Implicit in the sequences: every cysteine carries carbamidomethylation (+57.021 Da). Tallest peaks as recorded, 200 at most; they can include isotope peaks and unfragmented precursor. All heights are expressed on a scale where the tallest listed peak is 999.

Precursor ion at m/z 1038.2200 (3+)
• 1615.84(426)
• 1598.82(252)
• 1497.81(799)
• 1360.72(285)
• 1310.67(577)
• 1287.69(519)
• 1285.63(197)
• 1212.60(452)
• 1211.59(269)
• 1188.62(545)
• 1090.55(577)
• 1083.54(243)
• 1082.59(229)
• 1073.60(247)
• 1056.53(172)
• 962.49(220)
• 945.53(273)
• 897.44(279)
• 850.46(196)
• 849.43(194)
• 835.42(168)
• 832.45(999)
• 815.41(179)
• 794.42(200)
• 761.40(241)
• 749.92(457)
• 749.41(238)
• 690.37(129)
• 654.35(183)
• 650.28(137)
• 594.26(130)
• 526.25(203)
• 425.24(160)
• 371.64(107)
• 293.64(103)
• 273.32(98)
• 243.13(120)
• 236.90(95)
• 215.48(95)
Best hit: ELTKVDEFKPEDALPIVDQLAANTNTLK
Estimated probability: 0.90
Theoretical neutral mass: 3111.6340 Da
Error: +1.4 ppm
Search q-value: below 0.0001
Protein match: Nuclear anchorage protein 1 (anc-1, Q9N4M4)
Protein's organism: Caenorhabditis elegans
Neutral mass: 3111.638 Da
Fragment matches:
m/z 690.37: y6
m/z 761.40: y7
m/z 832.45: y8
m/z 945.53: y9
m/z 1073.60: y10
m/z 1188.62: y11
m/z 1287.69: y12
m/z 1497.81: y14
m/z 749.41: y14 2+
m/z 243.13: b2
m/z 815.41: b7
m/z 962.49: b8
m/z 1615.84: b14
m/z 1598.82: b14-NH3
m/z 1310.67: b24-H2O 2+
m/z 526.25: internal-PEDAL

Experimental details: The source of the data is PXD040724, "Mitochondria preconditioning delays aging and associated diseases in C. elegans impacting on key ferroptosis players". Organism: Caenorhabditis elegans. Experimental condition: material: whole worms; extract: tryptic digest of worm lysate. Protease used: trypsin. Mass spectrometer: Q Exactive.